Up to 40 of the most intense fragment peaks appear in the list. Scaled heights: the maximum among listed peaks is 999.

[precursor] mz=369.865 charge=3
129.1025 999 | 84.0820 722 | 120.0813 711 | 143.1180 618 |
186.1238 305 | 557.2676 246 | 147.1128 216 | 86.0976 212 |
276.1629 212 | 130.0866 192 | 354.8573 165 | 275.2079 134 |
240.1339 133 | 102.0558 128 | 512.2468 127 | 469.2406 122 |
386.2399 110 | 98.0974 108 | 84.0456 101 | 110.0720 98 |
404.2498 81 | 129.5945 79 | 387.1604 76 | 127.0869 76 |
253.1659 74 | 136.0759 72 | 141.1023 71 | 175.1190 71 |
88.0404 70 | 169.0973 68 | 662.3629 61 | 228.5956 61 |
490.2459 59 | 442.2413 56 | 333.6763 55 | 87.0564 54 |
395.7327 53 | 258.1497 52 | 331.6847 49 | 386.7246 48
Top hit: [+57.0215]-LRDDFEKK
Certainty: likely, 80%
Lower-ranked matches: LRD[+57.0215]DFEKK (unlikely, 10%)
The fragments leave the site open.
Taxon: Homo sapiens
Marked peaks for the leading candidate:
147.1128	y1 +K
275.2079	y2 +K
404.2498	y3 +E
276.1629	y4 2+ +F
333.6763	y5 2+ +D
469.2406	y7 2+ +RD
442.2413	b3 +[+57.0215]-LRD
557.2676	b4 +D
129.1025	y1-H2O
130.0866	y1-NH3
129.5945	y2-NH3 2+
386.2399	y3-H2O
143.1180	a1
387.1604	int RDD
84.0456	imm E-H2O
84.0820	imm K-NH3
86.0976	imm L/I
88.0404	imm D
102.0558	imm E
120.0813	imm F

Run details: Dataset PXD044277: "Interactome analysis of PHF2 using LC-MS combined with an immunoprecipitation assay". The sample is from Homo sapiens. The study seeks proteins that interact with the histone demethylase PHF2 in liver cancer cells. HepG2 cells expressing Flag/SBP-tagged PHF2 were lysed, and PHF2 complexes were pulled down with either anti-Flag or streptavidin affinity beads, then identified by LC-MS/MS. The protein sample was treated with trypsin for digestion. Peptides were fragmented with HCD and the spectra were recorded on Q Exactive.